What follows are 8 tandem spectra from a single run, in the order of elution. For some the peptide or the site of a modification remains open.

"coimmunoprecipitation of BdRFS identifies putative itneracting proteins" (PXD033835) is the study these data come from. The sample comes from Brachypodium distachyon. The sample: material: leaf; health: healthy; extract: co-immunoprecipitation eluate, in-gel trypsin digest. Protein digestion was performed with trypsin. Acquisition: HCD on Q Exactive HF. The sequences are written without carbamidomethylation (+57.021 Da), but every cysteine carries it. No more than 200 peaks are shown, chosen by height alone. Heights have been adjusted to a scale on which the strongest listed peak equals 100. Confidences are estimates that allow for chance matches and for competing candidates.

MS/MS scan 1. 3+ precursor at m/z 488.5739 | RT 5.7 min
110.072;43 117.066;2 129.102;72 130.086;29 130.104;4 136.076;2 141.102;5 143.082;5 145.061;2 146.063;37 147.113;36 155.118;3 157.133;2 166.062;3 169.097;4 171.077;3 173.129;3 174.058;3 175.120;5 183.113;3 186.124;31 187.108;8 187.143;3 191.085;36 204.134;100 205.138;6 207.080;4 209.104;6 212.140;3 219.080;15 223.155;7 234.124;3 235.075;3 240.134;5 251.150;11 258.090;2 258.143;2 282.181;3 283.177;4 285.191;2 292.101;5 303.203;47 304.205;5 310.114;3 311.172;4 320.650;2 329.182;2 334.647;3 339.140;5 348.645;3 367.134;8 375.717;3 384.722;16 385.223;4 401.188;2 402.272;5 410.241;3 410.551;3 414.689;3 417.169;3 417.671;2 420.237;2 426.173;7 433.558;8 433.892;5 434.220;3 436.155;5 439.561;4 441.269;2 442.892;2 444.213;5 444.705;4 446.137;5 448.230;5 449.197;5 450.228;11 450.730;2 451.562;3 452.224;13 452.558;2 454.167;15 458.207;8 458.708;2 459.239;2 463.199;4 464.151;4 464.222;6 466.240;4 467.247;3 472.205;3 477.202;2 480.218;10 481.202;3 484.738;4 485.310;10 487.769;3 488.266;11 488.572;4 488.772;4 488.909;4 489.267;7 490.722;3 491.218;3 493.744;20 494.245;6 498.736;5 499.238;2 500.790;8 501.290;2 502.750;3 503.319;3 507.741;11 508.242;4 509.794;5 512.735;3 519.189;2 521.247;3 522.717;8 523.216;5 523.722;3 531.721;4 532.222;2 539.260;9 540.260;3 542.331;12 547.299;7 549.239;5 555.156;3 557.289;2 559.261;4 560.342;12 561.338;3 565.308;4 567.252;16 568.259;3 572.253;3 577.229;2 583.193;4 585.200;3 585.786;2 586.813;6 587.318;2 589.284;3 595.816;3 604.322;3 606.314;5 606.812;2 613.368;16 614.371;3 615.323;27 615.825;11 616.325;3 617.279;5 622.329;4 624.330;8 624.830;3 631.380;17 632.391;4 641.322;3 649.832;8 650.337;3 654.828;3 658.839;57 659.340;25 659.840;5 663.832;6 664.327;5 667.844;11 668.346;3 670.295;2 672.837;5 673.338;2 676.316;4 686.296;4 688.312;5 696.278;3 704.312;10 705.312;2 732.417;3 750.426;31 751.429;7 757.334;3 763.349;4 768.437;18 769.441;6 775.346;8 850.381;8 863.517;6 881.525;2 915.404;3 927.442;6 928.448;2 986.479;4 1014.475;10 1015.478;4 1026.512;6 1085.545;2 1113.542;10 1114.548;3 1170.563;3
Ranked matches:
#1 M[Oxidation]SGGD[Dehydrated]HIHAGTVVGK [favoured, 75%]
#2 none of these [outside chance, 25%]
Neutral mass: 1462.700 Da
Fragment assignments: 204.134 y2, 129.102 y1-H2O, 658.839 y14++, 303.203 y3, 110.072 imm H, 147.113 y1, 186.124 y2-H2O, 750.426 y8-H2O, 130.086 y1-NH3, 615.323 y13++, 659.340 y14++ isotope, 768.437 y8, 631.380 y7, 384.722 y8++, 613.368 y7-H2O, 560.342 y6, 542.331 y6-H2O, 251.150 int HI, 615.825 y13++ isotope, 485.310 y5-H2O, 500.790 y10-H2O++, 649.832 y14-H2O++, 187.108 y2-NH3, 522.717 b11-H2O++, 751.429 y8-H2O isotope, 223.155 int HI-CO, 863.517 y9-H2O, 769.441 y8 isotope, 209.104 int HA, 586.813 y12++, 205.138 y2 isotope, 304.205 y3 isotope, 659.840 y14++ 2nd isotope, 523.216 b11-H2O++ isotope, 402.272 y4, 446.137 b5, 606.314 y13-H2O++, 240.134 int GTV-H2O, 509.794 y10++, 385.223 y8++ isotope, 531.721 b11++, 207.080 a2, 583.193 b6, 488.909 prec+++ isotope, 439.561 y14+++, 488.572 prec+++, 130.104 y1-H2O isotope, 523.722 b11-H2O++ 2nd isotope, 650.337 y14-H2O++ isotope, 572.253 b12-H2O++, 417.169 b8++, 614.371 y7-H2O isotope, 235.075 b2, 348.645 b7++, 375.717 y8-H2O++, 481.202 b10++, 696.278 b7, 410.551 y13+++, 503.319 y5, 171.077 b2-CH4SO, 616.325 y13++ 2nd isotope, 258.143 int GTV, 532.222 b11++ isotope, 606.812 y13-H2O++ isotope, 145.061 int SG, 285.191 y3-H2O, 441.269 y9++, 117.066 int SG-CO, 881.525 y9, 329.182 int AGTV, 501.290 y10-H2O++ isotope, 417.671 b8++ isotope, 587.318 y12++ isotope

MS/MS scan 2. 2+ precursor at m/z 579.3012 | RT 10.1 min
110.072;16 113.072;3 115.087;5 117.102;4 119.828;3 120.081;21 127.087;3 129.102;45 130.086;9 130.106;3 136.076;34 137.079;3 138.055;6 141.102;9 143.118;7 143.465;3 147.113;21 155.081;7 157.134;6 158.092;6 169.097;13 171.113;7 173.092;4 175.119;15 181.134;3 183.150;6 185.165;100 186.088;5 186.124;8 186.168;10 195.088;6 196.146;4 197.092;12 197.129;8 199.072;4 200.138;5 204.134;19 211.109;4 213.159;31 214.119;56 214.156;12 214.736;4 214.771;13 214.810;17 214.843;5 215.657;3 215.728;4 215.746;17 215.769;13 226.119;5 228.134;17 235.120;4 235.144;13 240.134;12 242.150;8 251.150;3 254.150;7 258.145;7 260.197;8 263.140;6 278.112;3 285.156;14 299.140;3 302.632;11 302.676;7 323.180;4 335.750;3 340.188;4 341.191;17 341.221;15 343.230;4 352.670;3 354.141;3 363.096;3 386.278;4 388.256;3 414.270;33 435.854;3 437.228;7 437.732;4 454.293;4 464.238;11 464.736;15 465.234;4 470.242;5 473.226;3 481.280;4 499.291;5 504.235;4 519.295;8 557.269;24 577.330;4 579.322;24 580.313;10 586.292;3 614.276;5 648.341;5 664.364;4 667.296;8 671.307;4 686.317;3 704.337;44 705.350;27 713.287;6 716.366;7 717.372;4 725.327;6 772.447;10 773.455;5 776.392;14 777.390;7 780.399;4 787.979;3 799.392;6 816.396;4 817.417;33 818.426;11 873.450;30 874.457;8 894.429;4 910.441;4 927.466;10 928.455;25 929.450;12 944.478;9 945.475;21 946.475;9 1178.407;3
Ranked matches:
#1 VNAPAGQ[Deamidated]MQLK [probable, 95%]
Chemical formula: C49H84N14O16S | Protein's organism: Brachypodium distachyon | Neutral mass: 1156.588 Da
Fragment assignments: 214.119 b2, 129.102 y1-H2O, 873.450 y8, 705.350 y6, 147.113 y1, 285.156 b3, 776.392 y7, 197.092 b2-NH3, 240.134 int APA, 464.238 y9-NH3++, 927.466 y9-NH3, 944.478 y9, 130.086 y1-NH3, 186.124 a2, 874.457 y8 isotope, 260.197 y2, 519.295 y4, 437.228 y8++, 777.390 y7 isotope, 648.341 y5, 226.119 int PAG, 437.732 y8++ isotope, 130.106 y1-H2O isotope, 388.256 y3

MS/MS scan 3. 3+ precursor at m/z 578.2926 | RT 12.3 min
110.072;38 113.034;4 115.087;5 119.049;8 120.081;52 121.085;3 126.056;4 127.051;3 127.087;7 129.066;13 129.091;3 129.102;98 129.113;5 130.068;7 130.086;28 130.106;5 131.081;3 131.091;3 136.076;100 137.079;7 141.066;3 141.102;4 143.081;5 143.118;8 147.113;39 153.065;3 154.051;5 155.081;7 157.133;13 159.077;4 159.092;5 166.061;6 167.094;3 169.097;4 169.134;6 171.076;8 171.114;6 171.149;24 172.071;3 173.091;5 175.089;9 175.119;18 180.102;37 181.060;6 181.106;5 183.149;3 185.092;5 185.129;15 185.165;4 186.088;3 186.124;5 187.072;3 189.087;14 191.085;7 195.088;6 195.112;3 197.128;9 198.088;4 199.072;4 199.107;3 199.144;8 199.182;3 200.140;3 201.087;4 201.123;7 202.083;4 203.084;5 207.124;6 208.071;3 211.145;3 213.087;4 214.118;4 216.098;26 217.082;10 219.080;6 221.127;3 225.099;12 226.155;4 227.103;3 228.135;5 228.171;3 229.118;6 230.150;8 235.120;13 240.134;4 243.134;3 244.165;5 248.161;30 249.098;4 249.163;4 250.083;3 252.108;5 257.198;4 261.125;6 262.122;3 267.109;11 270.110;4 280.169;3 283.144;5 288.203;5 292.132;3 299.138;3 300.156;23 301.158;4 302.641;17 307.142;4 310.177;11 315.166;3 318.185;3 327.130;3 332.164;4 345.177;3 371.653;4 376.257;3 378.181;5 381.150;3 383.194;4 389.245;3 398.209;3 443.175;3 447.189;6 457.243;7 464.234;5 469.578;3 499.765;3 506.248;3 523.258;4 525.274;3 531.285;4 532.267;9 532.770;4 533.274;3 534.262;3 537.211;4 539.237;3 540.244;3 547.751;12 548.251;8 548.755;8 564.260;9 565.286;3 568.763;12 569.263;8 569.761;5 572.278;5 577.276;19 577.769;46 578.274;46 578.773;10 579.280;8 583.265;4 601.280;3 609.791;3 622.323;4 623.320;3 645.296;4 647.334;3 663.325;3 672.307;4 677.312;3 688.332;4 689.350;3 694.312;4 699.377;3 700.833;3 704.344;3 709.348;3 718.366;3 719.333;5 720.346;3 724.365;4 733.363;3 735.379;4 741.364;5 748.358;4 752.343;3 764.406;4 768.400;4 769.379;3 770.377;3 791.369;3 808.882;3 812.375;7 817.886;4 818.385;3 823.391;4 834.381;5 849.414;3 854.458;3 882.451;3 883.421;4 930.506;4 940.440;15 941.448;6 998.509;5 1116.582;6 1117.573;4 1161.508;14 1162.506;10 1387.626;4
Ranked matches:
#1 TNVKKPETDFDFYK at M+1 [secure, 98%]
Chemical formula: C80H118N18O25 | Neutral mass: 1731.856 Da (M+1 peak)
Fragment assignments: 136.076 imm Y, 129.102 y1-H2O, 120.081 imm F, 147.113 y1, 130.086 y1-NH3, 216.098 b2, 1161.508 y9, 310.177 y2, 1162.506 y9 isotope, 137.079 imm Y isotope, 457.243 y3, 834.381 y6, 719.333 y5, 572.278 y4, 645.296 y10++, 199.072 b2-NH3, 198.088 b2-H2O, 700.833 y11-NH3++, 443.175 int PETD, 315.166 b3, 121.085 imm F isotope, 709.348 y11++, 131.091 y1-NH3 isotope

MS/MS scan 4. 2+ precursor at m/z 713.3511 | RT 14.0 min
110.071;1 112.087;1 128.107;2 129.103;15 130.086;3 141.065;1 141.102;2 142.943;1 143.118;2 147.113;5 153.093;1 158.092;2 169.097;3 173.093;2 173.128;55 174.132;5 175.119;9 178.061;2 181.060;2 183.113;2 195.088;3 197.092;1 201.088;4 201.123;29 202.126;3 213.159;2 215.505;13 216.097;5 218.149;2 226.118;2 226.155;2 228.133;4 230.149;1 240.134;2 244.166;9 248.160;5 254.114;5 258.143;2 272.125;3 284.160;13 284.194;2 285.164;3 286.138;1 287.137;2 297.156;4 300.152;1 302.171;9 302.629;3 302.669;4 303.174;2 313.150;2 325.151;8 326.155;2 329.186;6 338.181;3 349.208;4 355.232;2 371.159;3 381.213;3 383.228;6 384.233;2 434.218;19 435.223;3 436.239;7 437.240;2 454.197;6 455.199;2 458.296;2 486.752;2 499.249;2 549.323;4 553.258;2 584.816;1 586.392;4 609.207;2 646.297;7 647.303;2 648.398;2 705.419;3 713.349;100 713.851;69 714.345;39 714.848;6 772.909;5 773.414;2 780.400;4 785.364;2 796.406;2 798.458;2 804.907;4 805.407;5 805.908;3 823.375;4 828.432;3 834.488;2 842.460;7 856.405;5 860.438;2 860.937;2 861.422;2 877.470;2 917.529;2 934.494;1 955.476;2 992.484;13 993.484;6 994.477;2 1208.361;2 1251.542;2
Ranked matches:
#1 VN[Ammonia-loss]GAEVARPDAMGR [favoured, 70%]
#2 none of these [outside chance, 30%]
Neutral mass: 1424.688 Da
Fragment assignments: 713.349 prec++, 713.851 prec++ isotope, 434.218 y4, 992.484 b10, 175.119 y1, 325.151 b4, 646.297 y6, 454.197 b5, 993.484 b10 isotope, 254.114 b3, 856.405 y8-NH3, 780.400 b8, 297.156 a4, 435.223 y4 isotope, 169.097 a2, 860.438 b9-NH3, 158.092 y1-NH3, 486.752 y9++, 647.303 y6 isotope, 785.364 y7-NH3, 955.476 y9-NH3, 553.258 b6, 326.155 b4 isotope, 455.199 b5 isotope, 226.118 a3, 112.087 imm R-NH3, 197.092 b2

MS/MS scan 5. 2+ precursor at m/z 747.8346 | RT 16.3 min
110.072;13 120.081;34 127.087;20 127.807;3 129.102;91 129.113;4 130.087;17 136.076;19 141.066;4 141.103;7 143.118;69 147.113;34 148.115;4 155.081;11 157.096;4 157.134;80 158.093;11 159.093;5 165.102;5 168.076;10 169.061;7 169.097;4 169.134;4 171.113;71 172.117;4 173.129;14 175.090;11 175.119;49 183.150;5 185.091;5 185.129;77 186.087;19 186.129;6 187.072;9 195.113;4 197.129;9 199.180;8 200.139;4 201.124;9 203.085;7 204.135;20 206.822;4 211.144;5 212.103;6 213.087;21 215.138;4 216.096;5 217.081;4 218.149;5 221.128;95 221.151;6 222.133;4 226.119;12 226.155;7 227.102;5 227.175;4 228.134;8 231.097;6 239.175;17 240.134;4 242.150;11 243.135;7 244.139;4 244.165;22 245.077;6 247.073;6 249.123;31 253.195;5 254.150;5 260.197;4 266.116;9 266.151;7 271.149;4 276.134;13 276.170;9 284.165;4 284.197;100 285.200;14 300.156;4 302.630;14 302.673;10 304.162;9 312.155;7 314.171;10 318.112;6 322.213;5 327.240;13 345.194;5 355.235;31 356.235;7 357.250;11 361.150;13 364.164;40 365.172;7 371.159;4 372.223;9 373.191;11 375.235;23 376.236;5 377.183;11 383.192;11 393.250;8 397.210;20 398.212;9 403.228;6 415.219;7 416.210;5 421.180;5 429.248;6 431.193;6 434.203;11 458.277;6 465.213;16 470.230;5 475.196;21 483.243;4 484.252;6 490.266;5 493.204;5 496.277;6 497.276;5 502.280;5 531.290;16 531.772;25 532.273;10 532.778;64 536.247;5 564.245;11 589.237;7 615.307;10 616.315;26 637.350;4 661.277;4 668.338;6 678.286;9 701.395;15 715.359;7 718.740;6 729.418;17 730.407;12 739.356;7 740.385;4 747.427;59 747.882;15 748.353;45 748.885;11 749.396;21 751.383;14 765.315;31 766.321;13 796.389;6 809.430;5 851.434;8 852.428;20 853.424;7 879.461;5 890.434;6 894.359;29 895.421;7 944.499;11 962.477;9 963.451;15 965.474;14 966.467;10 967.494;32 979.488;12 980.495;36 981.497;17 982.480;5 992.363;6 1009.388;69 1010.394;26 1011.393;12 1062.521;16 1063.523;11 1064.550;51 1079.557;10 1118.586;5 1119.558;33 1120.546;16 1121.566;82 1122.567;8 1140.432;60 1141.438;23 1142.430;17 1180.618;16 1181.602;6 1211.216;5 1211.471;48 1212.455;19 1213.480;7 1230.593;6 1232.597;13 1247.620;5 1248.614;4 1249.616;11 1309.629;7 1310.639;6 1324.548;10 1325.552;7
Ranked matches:
#1 GILAMDESNAT[Formyl]CGK [uncertain, 55%]
#2 GILAMDES[Formyl]NATCGK [outside chance, 10%]
#3 none of these [outside chance, 35%]
The doubt is over which residue is modified.
Neutral mass: 1493.655 Da
Fragment assignments, assuming the first: 284.197 b3, 129.102 y1-H2O, 171.113 b2, 1009.388 y9, 143.118 a2, 1140.432 y10, 1211.471 y11, 364.164 y3, 147.113 y1, 355.235 b4, 765.315 y7, 894.359 y8, 1010.394 y9 isotope, 1141.438 y10 isotope, 475.196 y4-H2O, 204.135 y2, 130.087 y1-NH3, 285.200 b3 isotope, 327.240 a4, 766.321 y7 isotope, 1011.393 y9 2nd isotope, 564.245 y5, 1324.548 y12, 678.286 y6, 356.235 b4 isotope, 1325.552 y12 isotope, 992.363 y9-NH3, 318.112 int AMD, 431.193 int LAMD, 493.204 y4, 172.117 b2 isotope, 148.115 y1 isotope

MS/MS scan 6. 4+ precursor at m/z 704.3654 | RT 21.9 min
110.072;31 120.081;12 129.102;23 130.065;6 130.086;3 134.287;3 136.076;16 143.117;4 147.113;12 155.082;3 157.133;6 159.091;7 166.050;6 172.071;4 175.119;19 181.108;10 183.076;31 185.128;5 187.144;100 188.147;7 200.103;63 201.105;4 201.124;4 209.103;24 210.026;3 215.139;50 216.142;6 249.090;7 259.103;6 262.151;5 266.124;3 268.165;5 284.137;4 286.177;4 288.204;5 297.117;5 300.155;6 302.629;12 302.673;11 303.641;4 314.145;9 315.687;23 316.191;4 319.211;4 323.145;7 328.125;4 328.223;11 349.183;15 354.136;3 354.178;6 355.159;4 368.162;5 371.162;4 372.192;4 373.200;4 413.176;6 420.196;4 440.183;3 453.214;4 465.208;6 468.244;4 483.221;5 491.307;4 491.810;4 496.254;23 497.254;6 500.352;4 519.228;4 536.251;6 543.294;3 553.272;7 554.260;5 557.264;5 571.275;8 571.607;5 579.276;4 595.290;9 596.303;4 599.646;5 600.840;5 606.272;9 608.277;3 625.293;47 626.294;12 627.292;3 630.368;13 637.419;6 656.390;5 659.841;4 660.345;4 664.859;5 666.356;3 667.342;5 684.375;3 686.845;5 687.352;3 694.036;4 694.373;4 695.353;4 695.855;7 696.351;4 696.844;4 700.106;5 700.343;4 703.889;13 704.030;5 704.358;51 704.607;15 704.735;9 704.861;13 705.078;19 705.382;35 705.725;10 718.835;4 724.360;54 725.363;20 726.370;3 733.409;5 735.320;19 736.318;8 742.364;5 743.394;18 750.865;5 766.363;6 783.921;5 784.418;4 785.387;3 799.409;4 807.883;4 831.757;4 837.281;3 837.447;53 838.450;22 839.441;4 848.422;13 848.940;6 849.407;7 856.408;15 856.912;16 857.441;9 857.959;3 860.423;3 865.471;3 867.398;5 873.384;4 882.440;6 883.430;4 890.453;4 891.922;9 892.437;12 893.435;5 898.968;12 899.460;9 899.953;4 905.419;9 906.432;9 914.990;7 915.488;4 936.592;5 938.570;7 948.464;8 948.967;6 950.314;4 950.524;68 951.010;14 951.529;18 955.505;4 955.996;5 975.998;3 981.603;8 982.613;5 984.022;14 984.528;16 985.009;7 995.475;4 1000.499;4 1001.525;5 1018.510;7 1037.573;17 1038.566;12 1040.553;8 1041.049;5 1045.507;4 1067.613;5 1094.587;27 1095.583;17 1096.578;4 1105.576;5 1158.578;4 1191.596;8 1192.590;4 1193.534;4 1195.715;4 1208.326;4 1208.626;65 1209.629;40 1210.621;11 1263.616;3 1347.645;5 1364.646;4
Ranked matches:
#1 HAGGPWELGLTETHQTLIQN[Deamidated]GLRER [probable, 95%]
Chemical formula: C122H192N38O39 | Protein's organism: Brachypodium distachyon | Neutral mass: 2813.432 Da
Fragment assignments: 704.358 prec++++, 110.072 imm H, 209.103 b2, 315.687 y5++, 175.119 y1, 735.320 b7, 984.528 y17++ isotope, 704.607 prec++++ isotope, 984.022 y17++, 704.861 prec++++ 2nd isotope, 630.368 y5, 898.968 y15++, 328.223 int TLI, 181.108 a2, 906.432 b17-NH3++, 905.419 b9, 606.272 b6, 736.318 b7 isotope, 1040.553 y18++, 323.145 b4, 1018.510 b10, 849.407 b16-H2O++, 159.091 imm W, 300.155 int ELG, 733.409 y12++, 783.921 y13++, 664.859 y11++, 600.840 y10++, 1041.049 y18++ isotope, 599.646 y15+++, 700.106 prec-NH3++++, 368.162 b7++, 694.373 y18+++ isotope, 694.036 y18+++, 420.196 b5, 1000.499 b10-H2O, 453.214 b9++, 955.505 y16++, 373.200 y6++, 807.883 b15++, 784.418 y13++ isotope, 890.453 y15-NH3++, 839.441 y14-H2O++, 316.191 y5++ isotope, 303.641 b6++, 266.124 b3

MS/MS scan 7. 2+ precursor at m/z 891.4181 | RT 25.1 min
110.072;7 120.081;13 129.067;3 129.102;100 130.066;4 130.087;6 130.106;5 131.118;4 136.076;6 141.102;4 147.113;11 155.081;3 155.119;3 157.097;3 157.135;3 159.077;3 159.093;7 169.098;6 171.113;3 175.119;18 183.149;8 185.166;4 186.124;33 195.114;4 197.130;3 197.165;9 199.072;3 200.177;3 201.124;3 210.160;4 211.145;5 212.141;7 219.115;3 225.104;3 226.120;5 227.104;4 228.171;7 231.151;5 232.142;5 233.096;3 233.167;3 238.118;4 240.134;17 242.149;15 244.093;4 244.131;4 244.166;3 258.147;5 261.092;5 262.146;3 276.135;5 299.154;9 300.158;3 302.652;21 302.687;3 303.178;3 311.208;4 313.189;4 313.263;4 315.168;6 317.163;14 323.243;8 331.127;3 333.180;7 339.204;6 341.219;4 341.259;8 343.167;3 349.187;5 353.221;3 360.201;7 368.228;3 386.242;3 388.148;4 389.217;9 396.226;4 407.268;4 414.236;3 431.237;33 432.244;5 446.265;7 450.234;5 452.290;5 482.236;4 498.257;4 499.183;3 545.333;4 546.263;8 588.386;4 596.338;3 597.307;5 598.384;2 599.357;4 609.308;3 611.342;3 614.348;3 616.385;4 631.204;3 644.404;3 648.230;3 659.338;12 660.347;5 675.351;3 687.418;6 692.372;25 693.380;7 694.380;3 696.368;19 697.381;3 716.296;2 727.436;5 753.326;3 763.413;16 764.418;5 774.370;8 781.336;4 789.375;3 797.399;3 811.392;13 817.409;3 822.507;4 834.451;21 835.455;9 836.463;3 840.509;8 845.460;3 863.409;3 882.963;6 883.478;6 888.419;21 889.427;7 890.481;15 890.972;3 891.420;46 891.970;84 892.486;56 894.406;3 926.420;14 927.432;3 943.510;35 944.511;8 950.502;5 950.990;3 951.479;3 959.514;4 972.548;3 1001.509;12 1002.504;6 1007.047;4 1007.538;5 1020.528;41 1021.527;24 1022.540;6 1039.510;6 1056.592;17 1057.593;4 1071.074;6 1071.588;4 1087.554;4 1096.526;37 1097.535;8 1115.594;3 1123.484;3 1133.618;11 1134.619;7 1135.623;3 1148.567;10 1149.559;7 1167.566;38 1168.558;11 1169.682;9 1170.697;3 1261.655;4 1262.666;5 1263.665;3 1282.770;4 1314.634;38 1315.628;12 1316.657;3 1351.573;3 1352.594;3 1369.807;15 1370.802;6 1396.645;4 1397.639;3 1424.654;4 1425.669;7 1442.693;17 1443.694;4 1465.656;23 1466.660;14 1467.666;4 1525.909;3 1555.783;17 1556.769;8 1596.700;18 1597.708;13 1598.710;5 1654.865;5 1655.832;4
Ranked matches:
#1 MEGSN[Deamidated]EIWAAPLSGYR [uncertain, 60%]
#2 MEGSNEIWAAPLSGYR at M+1 [outside chance, 25%]
Deamidation and a 13C precursor both add about 1 Da.
Protein's organism: Brachypodium distachyon | Neutral mass: 1780.822 Da
Fragment assignments, assuming the first: 891.420 prec++, 1020.528 y9, 692.372 y6, 1021.527 y9 isotope, 834.451 y8, 175.119 y1, 763.413 y7, 1133.618 y10, 835.455 y8 isotope, 1134.619 y10 isotope, 693.380 y6 isotope, 159.093 imm W, 136.076 imm Y, 261.092 b2, 764.418 y7 isotope, 1262.666 y11, 482.236 y4, 1135.623 y10 2nd isotope, 675.351 y6-NH3, 694.380 y6 2nd isotope, 233.096 a2, 1263.665 y11 isotope, 836.463 y8 2nd isotope, 631.204 b6-H2O, 817.409 y8-NH3, 1115.594 y10-H2O

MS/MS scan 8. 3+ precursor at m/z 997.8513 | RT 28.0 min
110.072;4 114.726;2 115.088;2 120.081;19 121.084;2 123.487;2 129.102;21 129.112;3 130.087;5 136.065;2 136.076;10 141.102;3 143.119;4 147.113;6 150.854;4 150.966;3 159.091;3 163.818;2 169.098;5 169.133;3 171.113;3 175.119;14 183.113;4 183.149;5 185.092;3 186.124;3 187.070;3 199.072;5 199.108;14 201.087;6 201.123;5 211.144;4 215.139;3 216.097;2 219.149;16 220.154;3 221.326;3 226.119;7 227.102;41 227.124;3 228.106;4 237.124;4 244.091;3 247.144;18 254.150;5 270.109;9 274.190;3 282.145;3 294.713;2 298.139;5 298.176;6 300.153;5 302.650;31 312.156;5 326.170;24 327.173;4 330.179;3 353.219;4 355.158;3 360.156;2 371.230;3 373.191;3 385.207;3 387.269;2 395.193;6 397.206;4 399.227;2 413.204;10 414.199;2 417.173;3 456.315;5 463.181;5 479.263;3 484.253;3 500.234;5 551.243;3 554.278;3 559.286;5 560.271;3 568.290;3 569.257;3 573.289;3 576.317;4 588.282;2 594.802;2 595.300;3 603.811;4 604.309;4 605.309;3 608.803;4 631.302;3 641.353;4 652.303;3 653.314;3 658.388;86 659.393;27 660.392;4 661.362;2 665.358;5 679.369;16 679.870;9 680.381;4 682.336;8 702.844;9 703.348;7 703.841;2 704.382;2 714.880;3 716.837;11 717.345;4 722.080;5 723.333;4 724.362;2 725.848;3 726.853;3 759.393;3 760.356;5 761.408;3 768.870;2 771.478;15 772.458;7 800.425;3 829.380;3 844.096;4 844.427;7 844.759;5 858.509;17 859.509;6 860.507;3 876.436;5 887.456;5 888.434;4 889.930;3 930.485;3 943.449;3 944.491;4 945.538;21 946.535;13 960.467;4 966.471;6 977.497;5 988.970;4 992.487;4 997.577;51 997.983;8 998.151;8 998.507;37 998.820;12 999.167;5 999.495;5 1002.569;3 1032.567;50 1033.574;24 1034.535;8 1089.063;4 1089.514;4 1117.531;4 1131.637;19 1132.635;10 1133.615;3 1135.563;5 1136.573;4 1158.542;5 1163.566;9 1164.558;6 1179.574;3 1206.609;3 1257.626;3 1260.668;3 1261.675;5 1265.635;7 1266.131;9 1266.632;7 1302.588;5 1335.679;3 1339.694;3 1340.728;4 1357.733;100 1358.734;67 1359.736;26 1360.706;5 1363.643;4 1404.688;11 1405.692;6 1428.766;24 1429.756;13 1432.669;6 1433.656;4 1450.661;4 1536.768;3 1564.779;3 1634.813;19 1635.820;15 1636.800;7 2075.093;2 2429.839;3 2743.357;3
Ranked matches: unidentified
Neutral mass: 2990.532 Da